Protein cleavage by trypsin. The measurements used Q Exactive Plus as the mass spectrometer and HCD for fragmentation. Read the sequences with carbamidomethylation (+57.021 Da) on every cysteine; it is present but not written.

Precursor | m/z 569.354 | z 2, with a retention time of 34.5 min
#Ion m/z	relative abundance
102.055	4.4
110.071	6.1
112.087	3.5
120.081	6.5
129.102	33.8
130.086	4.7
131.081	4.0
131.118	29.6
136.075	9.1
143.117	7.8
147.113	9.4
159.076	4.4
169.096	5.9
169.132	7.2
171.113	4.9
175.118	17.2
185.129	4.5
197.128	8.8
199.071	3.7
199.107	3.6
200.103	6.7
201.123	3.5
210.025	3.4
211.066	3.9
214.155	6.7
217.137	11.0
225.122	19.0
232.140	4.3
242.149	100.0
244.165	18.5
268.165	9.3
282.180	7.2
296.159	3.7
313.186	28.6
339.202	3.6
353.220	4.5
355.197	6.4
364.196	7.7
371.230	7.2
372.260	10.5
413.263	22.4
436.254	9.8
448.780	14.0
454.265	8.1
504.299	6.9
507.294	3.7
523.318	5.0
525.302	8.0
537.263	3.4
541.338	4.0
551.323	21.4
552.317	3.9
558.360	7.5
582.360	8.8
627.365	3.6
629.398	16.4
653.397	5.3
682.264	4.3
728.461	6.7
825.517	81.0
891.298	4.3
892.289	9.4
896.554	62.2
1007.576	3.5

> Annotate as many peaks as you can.
129.102 (y1-H2O), 130.086 (y1-NH3), 131.081 (internal-AS-CO), 143.117 (internal-VA-CO), 147.113 (y1), 159.076 (internal-AS), 169.096 (internal-AP), 169.132 (internal-PV-CO), 171.113 (internal-VA), 197.128 (internal-PV), 200.103 (internal-QA), 214.155 (a2), 225.122 (b2-NH3), 242.149 (b2), 244.165 (y2), 268.165 (internal-APV), 296.159 (b3-NH3), 313.186 (b3), 339.202 (internal-APVA), 355.197 (internal-PVAS), 372.260 (y3), 413.263 (y8++), 448.780 (y9++), 454.265 (internal-PVASV), 504.299 (y10-NH3++), 541.338 (y5-NH3), 558.360 (y5), 582.360 (internal-PVASVK), 629.398 (y6), 728.461 (y7), 825.517 (y8), 896.554 (y9)

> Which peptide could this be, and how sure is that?
LQAPVASVKPK (confidence 0.99)

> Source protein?
TOG domain-containing protein (AXG93_4010s1050, A0A176VH40), residues 155 to 165; number of other genes with the same peptide: 1.

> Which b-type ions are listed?
b2 and b3.

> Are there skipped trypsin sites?
No.